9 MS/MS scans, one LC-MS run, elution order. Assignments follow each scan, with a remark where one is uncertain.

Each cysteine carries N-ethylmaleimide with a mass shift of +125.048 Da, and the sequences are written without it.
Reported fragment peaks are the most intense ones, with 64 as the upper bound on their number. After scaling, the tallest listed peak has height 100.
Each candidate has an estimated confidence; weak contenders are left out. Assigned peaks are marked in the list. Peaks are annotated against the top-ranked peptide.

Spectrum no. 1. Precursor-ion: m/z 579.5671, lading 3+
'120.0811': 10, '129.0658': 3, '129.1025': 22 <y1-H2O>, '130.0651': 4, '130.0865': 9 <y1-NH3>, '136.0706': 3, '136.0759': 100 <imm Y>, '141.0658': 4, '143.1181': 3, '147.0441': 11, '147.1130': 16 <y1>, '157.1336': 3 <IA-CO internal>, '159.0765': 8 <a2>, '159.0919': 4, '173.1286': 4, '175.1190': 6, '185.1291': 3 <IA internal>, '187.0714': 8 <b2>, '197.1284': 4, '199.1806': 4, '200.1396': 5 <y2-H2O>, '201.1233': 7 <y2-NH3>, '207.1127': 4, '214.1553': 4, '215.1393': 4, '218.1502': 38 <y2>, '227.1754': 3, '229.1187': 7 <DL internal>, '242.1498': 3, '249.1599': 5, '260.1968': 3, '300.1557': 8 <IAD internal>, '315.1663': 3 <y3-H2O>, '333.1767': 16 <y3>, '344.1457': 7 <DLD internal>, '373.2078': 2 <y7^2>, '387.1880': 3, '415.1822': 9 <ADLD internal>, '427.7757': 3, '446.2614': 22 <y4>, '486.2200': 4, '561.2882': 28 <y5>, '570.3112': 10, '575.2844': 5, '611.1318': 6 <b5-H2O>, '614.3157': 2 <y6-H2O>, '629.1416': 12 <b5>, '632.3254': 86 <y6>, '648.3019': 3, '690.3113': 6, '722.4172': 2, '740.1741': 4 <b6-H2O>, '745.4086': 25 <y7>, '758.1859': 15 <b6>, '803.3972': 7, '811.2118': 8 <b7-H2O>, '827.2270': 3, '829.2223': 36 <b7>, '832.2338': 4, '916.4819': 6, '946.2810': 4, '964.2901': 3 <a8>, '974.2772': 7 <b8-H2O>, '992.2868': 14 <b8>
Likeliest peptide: DAYPEEAYIADLDAK, carrying an iron(III) ion in place of three protons (+52.911 Da) at an undetermined site - fairly high

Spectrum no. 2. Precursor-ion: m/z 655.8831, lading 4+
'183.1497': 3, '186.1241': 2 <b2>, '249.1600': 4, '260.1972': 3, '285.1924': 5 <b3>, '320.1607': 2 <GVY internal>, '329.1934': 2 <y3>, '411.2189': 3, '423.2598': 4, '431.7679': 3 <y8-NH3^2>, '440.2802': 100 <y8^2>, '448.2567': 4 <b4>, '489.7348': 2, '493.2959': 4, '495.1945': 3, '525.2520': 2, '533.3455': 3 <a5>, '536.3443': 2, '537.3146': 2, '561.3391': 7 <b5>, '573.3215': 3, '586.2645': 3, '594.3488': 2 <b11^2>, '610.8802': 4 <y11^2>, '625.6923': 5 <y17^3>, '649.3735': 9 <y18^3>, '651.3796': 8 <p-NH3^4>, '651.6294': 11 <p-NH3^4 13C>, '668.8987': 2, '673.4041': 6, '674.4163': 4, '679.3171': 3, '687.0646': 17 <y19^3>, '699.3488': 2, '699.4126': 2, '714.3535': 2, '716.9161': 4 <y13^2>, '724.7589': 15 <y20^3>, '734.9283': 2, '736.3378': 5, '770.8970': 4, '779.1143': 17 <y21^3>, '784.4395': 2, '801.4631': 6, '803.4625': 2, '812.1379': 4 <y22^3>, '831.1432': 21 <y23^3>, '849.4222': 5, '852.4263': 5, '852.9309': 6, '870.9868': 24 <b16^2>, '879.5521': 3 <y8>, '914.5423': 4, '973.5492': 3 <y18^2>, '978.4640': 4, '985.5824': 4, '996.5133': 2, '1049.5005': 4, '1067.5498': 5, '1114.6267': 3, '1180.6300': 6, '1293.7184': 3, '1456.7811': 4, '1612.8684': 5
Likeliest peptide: KGVYILAATNRPDIIDPAILRPGR picked at isotope +1 - fairly high
Modified residues: none | Order not shown by the fragments: A8-R11, P12-D13, I14-D16, P17-R21, P22-R24

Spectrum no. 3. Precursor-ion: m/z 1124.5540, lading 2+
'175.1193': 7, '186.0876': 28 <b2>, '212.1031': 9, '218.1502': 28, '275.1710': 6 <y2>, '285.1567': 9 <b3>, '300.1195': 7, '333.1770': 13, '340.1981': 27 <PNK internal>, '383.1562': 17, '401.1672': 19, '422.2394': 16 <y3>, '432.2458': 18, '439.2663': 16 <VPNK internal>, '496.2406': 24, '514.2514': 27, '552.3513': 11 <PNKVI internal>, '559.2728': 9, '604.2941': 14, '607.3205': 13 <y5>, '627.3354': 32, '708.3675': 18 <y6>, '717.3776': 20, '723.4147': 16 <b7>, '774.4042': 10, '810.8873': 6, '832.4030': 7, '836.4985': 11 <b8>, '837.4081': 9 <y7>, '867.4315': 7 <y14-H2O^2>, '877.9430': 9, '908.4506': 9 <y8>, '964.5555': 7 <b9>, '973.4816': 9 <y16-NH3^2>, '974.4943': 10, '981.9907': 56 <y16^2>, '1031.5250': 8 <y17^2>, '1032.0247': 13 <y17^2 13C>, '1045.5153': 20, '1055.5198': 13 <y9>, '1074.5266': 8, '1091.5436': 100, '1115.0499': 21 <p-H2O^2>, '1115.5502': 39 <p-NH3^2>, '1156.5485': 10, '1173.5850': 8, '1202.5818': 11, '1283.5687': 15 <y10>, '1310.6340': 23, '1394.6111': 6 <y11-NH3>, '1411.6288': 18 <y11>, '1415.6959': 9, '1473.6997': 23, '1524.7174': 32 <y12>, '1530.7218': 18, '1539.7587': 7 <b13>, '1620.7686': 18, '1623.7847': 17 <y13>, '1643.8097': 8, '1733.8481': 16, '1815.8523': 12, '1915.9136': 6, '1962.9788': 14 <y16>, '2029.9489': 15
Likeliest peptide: ANVPNKVIQCFAETGQFQK picked at isotope +1 - fairly high
Modified residues: only the fixed ones | Order not shown by the fragments: A1-N2, P4-K6, G15-Q16, Q18-K19

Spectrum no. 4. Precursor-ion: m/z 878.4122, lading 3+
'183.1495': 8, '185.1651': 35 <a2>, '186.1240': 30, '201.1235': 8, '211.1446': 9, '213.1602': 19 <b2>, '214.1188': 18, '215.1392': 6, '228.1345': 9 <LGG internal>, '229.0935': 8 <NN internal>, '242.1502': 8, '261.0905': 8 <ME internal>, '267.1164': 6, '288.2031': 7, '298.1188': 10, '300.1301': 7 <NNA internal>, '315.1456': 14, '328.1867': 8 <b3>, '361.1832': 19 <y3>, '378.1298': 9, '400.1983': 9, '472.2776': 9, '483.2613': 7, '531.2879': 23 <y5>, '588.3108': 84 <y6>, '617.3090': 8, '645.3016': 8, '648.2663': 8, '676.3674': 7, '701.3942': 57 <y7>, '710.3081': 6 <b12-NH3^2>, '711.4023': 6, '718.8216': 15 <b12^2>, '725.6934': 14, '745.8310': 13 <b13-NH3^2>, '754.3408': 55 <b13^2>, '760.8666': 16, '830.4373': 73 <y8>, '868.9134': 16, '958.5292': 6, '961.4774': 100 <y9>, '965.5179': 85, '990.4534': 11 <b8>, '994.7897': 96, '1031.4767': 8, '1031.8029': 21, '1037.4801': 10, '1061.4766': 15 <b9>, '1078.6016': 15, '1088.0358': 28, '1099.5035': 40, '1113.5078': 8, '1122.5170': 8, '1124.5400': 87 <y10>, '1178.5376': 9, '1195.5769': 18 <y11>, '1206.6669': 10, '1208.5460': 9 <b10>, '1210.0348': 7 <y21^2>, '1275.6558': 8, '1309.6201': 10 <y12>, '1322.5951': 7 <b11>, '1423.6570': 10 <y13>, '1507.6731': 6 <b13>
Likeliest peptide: VLDEEM(ox)KEAFNNAYMELGGLGER picked at isotope +2 - high
Modified residues: oxidation on M6 | Order not shown by the fragments: V1-L2, E4-E8, G19-L20, G21-R23

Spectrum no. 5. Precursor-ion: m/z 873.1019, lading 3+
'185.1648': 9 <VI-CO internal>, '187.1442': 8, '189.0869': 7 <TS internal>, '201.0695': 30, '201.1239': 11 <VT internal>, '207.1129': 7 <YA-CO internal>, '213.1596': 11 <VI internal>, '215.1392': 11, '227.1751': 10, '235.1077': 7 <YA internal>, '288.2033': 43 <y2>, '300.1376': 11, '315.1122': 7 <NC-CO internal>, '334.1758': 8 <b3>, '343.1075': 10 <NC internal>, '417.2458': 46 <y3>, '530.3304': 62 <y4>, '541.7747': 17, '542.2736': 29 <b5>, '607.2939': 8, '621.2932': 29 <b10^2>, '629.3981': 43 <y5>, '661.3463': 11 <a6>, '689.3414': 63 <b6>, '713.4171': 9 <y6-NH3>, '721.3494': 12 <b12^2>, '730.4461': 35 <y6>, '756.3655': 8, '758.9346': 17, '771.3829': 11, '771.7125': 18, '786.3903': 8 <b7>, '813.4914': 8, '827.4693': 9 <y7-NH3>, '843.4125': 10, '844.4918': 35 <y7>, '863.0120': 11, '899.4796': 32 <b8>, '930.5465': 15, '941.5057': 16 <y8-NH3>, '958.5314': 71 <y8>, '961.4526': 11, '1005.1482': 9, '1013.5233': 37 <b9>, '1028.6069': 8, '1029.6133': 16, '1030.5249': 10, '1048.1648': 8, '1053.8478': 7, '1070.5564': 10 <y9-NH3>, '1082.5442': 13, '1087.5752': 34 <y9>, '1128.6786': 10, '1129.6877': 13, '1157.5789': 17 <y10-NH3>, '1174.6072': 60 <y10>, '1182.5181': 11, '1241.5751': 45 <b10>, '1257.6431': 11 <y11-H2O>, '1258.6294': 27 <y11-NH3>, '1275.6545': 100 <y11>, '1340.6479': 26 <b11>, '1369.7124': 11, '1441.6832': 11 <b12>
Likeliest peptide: AVYAHFPINCVTSENNTVIEIR picked at isotope +2 - high
Modified residues: only the fixed ones | Order not shown by the fragments: A1-Y3, A4-H5, I21-R22

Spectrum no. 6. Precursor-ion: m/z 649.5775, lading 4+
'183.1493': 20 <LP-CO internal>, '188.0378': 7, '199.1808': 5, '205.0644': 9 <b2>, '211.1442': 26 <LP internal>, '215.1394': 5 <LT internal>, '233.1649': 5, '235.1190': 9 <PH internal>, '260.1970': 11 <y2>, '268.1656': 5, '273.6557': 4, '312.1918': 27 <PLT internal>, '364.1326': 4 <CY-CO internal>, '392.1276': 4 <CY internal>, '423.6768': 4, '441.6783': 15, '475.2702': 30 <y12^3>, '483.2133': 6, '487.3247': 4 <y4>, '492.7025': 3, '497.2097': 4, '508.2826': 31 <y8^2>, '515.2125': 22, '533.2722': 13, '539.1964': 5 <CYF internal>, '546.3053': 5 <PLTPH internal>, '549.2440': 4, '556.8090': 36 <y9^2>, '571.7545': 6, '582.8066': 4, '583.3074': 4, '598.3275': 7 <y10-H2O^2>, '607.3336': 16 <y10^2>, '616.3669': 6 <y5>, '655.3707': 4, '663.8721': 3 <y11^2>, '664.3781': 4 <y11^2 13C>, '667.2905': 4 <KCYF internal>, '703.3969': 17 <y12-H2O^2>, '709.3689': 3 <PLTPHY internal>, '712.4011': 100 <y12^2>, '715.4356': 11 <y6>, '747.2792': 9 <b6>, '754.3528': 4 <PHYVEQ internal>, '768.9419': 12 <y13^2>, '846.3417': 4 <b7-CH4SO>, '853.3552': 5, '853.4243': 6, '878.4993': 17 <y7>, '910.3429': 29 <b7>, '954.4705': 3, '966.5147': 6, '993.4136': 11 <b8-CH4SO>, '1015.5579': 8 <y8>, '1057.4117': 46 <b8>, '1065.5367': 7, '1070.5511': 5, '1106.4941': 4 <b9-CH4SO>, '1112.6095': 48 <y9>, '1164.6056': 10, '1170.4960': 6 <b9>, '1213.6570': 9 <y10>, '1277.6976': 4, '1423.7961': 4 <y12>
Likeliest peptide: GM(ox)ADKCYFLPLTPHYVEQVIK picked at isotope +2 - high
Modified residues: oxidation on M2 | Order not shown by the fragments: G1-M2, A3-C6, Q18-V19, I20-K21

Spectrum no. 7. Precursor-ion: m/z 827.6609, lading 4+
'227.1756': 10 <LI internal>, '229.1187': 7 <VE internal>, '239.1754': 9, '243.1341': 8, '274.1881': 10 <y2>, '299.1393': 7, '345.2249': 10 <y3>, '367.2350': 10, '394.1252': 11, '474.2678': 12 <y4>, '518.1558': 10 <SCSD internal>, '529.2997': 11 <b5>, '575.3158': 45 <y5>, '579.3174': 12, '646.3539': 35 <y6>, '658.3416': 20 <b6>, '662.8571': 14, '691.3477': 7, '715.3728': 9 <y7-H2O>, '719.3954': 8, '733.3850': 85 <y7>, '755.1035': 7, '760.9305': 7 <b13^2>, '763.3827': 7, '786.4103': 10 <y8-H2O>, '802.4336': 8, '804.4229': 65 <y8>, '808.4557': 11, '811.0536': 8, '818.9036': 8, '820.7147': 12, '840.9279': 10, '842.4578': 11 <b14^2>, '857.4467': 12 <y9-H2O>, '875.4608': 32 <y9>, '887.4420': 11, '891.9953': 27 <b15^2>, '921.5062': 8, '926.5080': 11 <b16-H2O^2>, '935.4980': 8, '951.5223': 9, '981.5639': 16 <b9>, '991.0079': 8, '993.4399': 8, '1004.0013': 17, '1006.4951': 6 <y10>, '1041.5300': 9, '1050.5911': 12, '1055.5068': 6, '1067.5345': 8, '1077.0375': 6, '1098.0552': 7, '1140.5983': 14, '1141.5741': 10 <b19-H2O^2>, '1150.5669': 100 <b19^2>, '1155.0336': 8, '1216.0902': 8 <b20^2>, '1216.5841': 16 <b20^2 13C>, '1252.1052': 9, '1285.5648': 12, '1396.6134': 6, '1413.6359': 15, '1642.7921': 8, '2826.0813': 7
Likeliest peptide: SKDVVEPLIKPQWYVSCSDMAASATEAVR picked at isotope +2 - high
Modified residues: only the fixed ones | Order not shown by the fragments: S1-V5, P7-I9, K10-W13, S16-D19, V28-R29

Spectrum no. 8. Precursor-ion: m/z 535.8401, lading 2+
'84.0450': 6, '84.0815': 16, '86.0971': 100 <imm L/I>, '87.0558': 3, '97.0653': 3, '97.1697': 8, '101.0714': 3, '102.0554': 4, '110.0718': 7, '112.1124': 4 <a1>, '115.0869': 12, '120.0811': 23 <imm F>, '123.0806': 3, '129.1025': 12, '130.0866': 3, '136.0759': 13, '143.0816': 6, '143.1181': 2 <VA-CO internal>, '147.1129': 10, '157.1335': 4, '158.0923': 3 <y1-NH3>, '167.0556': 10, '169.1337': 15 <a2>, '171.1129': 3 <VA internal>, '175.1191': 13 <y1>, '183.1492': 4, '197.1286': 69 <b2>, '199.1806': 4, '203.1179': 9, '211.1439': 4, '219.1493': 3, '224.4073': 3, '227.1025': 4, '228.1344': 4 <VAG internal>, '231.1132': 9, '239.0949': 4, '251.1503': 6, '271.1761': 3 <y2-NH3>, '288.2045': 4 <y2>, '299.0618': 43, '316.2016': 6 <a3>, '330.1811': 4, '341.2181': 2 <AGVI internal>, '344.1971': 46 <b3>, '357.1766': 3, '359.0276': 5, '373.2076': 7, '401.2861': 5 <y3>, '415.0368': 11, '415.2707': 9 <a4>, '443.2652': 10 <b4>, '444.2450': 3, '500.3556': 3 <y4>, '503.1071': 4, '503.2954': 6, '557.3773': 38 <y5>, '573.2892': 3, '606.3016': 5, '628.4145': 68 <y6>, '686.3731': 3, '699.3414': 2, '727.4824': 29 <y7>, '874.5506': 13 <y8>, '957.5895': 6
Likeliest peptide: (+26)-LGFVAGVILR - medium

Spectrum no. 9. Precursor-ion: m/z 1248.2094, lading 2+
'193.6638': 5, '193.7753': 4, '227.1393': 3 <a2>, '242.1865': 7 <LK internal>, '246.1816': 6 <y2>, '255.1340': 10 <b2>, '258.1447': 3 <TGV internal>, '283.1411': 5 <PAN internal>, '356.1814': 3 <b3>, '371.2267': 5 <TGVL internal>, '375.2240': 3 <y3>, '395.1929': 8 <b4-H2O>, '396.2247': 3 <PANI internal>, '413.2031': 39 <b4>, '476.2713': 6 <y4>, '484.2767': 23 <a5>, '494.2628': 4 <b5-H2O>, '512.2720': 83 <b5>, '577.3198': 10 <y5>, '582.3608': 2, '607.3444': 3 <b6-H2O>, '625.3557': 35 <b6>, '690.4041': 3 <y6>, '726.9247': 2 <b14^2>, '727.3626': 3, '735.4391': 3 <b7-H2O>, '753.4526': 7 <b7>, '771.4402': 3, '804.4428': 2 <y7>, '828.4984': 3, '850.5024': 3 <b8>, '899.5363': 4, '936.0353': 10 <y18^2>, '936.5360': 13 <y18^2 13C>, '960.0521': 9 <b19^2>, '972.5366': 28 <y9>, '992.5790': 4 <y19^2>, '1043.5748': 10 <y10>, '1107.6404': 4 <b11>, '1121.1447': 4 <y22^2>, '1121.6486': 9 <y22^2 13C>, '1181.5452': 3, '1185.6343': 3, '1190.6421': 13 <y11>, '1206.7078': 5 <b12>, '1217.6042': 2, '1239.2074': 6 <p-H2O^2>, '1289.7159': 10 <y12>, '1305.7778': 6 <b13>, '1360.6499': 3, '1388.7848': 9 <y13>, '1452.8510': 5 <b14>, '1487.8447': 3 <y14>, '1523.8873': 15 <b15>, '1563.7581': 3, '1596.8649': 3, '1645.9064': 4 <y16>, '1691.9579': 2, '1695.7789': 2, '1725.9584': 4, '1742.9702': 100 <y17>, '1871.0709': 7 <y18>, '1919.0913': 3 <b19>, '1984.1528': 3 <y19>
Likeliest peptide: (+26)-VETGVLKPGTVVVFAPANITTEVK - fairly high
Modified residues: an acetaldehyde adduct on the N-terminus | Order not shown by the fragments: V1-E2, G9-T10, P16-A17, V23-K24

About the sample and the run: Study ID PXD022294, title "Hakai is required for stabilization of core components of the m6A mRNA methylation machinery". In terms of species, the sample is from Drosophila melanogaster. The digest was prepared with trypsin. Fragment spectra were generated by HCD and measured on Q Exactive Plus.